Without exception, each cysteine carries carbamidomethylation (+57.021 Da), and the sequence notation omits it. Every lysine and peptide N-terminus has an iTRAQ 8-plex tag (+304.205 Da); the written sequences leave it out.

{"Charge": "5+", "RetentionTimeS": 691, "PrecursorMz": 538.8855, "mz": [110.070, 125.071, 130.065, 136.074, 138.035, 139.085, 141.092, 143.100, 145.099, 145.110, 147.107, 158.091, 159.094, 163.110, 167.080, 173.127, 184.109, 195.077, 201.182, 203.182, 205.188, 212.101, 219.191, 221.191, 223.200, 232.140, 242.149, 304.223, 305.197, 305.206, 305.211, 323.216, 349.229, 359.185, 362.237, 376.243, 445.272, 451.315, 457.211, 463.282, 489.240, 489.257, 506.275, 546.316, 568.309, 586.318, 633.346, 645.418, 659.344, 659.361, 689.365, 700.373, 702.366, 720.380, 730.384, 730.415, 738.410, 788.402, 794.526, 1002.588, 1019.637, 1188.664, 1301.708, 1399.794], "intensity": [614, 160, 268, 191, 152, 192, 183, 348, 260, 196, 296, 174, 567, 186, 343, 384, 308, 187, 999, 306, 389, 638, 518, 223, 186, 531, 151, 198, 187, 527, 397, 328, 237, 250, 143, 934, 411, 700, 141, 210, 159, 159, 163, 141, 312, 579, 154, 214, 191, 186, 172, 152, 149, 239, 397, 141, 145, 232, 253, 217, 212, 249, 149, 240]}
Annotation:
ion	m/z
imm. W	159.094
cleaved tag	305.211
y3^2	323.216
b1	376.243
b2-H2O	445.272
y1	451.315
b2	463.282
b3-H2O	546.316
y7-NH3^2	586.318
b4-H2O	633.346
y3	645.418
y9^2	700.373
b5-H2O	720.380
y6	1002.588
y7	1188.664
y9	1399.794
Leading candidate: ASTSSLNDPNPNWSNRPPK (strong)
PTMs: only the fixed ones; Elemental formula: C102[13C]14H184N34[15N]2O37; Calculated monoisotopic mass: 2689.4033 Da; Intensity explained: 30%; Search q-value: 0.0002; Order taken from the database: T3-N10, P11-N12, S14-R16

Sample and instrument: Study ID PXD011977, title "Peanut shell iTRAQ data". The sample under study is from Arachis hypogaea. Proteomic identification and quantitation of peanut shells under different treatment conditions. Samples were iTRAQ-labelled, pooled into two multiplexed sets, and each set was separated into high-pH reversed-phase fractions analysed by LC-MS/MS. Recorded for this sample: run type: fraction series; material: shell; extract: high-pH reversed-phase peptide fraction; itraq channels: mixed treatment conditions. The proteins were cleaved with trypsin. Note that the instrument was TripleTOF 5600.